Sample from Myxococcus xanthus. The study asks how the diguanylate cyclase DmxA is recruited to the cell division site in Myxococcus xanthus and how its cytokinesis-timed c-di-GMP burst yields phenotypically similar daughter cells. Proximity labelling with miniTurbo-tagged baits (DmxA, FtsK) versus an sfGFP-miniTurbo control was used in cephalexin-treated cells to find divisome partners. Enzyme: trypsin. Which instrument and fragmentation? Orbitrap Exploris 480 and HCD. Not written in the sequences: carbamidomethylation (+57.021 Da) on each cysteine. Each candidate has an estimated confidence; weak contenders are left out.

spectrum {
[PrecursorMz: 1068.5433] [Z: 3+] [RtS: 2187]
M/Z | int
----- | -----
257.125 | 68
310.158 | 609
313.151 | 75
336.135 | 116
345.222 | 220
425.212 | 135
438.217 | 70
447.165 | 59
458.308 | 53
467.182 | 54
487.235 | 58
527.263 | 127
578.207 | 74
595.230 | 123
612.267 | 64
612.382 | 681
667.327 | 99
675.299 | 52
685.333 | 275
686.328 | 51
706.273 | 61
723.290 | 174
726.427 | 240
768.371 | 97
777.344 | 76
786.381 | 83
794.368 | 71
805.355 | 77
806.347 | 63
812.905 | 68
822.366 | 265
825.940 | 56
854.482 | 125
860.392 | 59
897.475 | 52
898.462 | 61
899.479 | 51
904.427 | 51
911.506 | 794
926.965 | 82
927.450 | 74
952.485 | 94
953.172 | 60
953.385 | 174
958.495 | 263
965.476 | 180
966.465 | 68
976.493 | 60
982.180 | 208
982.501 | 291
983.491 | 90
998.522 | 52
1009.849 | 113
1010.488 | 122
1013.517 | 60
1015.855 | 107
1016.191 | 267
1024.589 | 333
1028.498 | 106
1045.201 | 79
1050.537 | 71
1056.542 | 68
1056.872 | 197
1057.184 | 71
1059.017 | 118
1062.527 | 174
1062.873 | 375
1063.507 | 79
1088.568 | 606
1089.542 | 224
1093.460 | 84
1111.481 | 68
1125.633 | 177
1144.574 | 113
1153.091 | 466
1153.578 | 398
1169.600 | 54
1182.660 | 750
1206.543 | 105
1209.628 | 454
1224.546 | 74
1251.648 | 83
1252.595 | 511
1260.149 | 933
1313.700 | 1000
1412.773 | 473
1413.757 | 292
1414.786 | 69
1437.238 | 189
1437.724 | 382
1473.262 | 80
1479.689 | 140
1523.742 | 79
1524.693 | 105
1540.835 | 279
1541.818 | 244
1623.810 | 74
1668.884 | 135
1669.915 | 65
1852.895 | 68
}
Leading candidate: ASTAK(+226.08)TIEPIISAAWGKPQSWTLDSYR
Chance of being right: 40%
Observed mass: 3202.608 Da
Ions assigned: b4-H2O = 313.151, y3 = 425.212, TAK(+226.08) internal = 527.263, b5-H2O = 667.327, b5 = 685.333, b6-H2O = 768.371, b6 = 786.381, b7 = 899.479, y16²⁺ = 926.965, y17²⁺ = 983.491, b8-H2O = 1010.488, y25³⁺ = 1015.855, y25³⁺+i = 1016.191, b8 = 1028.498, parent-H2O³⁺ = 1062.527, parent-NH3³⁺ = 1062.873, y19²⁺ = 1088.568, y20-NH3²⁺ = 1144.574, y20²⁺ = 1153.091, y21²⁺ = 1209.628, y22-NH3²⁺ = 1251.648, y10 = 1252.595, y22²⁺ = 1260.149, y23²⁺ = 1437.238, y12 = 1437.724, y13 = 1623.810, y16 = 1852.895